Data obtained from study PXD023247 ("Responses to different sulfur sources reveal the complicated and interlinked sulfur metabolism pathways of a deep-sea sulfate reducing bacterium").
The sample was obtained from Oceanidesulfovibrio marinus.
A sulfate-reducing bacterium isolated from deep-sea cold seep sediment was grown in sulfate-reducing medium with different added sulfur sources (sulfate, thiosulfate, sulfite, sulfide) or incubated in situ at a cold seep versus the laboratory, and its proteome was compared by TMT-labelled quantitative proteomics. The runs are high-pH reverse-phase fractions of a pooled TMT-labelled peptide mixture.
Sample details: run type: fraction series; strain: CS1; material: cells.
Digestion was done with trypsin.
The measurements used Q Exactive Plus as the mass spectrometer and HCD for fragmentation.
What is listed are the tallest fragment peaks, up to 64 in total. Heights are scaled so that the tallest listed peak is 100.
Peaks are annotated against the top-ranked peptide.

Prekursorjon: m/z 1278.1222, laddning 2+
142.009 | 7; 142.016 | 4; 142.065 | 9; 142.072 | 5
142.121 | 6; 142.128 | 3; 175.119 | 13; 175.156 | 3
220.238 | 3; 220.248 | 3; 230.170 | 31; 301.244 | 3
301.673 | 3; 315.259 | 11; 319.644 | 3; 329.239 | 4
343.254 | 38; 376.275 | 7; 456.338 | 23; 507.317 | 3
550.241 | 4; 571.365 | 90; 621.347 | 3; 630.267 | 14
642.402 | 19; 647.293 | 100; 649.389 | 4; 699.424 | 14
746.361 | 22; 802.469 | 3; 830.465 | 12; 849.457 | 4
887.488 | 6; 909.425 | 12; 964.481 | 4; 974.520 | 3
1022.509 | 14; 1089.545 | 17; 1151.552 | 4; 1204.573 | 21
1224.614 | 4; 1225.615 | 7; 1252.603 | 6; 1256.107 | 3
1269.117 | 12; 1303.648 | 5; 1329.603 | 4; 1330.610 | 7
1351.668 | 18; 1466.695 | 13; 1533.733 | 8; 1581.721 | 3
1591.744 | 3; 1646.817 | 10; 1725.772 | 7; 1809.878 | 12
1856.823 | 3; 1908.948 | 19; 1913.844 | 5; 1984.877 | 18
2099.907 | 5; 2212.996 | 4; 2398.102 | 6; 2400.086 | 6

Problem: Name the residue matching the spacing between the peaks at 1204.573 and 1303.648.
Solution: The distance between the peaks is 99.075, which fits the residue mass of valine (V), 99.068.

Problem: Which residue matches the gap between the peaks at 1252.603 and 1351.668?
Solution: Spacing 99.065 -> valine (V), residue mass 99.068.

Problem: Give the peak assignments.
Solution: y1 +R (175.119); y4 +SC[+57.0215]Q (550.241); y5 +P (647.293); y6 +V (746.361); y7 +Y (909.425); y8 +L (1022.509); y9 +E (1151.552); y10 +T (1252.603); y11 +V (1351.668); y12 +D (1466.695); y13 +D (1581.721); y15 +GS (1725.772); y16 +M (1856.823); y17 +G (1913.844); y18 +A (1984.877); y19 +D (2099.907); y20 +L (2212.996); b1 +[+229.1629]-L (343.254); b2 +L (456.338); b3 +D (571.365); b4 +A (642.402); b5 +G (699.424); b6 +M (830.465); b7 +G (887.488); b8 +S (974.520); b9 +D (1089.545); b10 +D (1204.573); b11 +V (1303.648); b13 +TE (1533.733); b14 +L (1646.817); b15 +Y (1809.878); b16 +V (1908.948); y5-NH3 (630.267); a1 (315.259); a6 (802.469); precursor-H2O 2+ (1269.117); intact tag (230.170)

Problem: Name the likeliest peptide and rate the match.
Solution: {"[+229.1629]-LLDAGMGSDDVTELYVPSC[+57.0215]QR": "very high"}

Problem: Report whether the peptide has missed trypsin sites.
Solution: None present.